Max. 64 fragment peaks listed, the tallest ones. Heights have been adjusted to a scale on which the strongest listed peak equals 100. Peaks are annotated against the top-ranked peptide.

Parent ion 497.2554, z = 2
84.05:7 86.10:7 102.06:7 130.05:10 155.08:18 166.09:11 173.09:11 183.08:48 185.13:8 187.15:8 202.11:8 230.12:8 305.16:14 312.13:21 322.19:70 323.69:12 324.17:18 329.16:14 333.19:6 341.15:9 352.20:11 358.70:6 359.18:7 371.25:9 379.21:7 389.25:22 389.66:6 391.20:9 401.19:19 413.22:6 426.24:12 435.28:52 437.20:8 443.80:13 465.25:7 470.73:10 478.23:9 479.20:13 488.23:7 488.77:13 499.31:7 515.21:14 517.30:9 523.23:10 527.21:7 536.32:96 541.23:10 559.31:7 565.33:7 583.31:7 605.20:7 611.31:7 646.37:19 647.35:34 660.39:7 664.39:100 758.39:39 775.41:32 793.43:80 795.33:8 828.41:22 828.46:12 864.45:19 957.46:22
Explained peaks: 322.19 y(2) | 435.28 y(3) | 536.32 y(4) | 664.39 y(5) | 793.43 y(6) | 864.45 y(7) | 828.41 b(7) | 305.16 y(2)-17 | 646.37 y(5)-18 | 647.35 y(5)-17 | 323.69 y(5)-18^2 | 775.41 y(6)-18 | 183.08 b(2)-18 | 312.13 b(3)-18 | 541.23 b(5)-18 | 173.09 a(2) | 84.05 imm. E-18 | 86.10 imm. L/I
Rank 1: EAEQTLRF, 99%
Modifications: none
Chemical formula: C43H68N12O15
Theoretical neutral mass: 992.4927 Da
Bond coverage: 7 of 7
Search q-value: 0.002

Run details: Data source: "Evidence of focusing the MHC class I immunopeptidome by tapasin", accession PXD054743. The material is from Homo sapiens. Recorded for this sample: strain: LCL 721.220; material: B-lymphoblast cell line; genotype: HLA-B*44:05 with tapasin; extract: MHC class I immunoaffinity purified peptides, acid eluted; fraction: 6. These are peptides measured without any protease digest. Measured on TripleTOF 5600.